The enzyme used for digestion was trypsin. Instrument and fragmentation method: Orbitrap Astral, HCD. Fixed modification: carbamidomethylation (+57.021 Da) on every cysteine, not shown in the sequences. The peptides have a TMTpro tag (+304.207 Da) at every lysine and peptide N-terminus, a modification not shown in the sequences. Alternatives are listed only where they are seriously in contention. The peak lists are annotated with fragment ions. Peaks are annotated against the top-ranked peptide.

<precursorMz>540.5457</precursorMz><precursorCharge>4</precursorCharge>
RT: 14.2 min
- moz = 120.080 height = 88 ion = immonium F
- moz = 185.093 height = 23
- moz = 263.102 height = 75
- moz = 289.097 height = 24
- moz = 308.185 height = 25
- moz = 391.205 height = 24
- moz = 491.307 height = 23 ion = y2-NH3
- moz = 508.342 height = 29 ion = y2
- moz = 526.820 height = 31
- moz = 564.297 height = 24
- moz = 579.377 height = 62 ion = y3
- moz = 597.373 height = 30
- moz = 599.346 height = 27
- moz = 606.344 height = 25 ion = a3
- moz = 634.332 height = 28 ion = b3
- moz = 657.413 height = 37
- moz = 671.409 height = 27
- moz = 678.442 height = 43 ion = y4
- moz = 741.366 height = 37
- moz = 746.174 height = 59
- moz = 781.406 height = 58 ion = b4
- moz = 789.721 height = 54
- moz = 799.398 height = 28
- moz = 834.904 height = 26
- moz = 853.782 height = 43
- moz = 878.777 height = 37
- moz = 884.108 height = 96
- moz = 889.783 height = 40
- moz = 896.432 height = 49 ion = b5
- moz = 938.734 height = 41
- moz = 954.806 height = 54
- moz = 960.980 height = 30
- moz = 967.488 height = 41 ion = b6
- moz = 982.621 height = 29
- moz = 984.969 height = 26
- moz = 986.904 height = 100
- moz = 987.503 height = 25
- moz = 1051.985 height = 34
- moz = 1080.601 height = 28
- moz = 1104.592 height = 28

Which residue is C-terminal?
Lysine, symbol K.

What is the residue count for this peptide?
14 residues long.

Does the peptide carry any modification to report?
No, none to report.

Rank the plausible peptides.
EEAFDAICQLVAGK
ID confidence: 99%

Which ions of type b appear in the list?
b3, b4, b5 and b6.

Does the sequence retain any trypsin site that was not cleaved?
None present.

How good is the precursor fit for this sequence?
The calculated m/z comes out at 540.5470, for an error of -2.4 ppm.

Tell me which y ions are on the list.
y2, y3 and y4.